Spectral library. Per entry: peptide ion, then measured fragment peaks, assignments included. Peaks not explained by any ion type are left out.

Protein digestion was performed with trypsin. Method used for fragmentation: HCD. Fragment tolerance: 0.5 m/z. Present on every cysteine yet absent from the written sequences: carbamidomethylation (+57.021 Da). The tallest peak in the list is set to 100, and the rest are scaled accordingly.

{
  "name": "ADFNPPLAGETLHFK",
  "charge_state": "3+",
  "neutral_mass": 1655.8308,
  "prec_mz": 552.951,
  "moz": [1112.79, 1015.84, 903.66, 902.58, 832.59, 831.58, 774.49, 662.59, 645.57, 605.56, 557.02, 544.27, 448.26, 431.32, 413.25, 334.17, 294.40, 187.12, 159.12],
  "relInt": [22, 9, 15, 28, 11, 33, 7, 7, 8, 100, 18, 18, 8, 15, 6, 5, 16, 18, 7],
  "label": ["y10", "y9", "y8 isotope", "y8", "y7 isotope", "y7", "y6", "y12++", "y5", "y11++", "y10++", "y4", "b4", "y3", "y3-H2O", "b3", "y2", "b2", "a2"]
}
Assignment confidence: 99%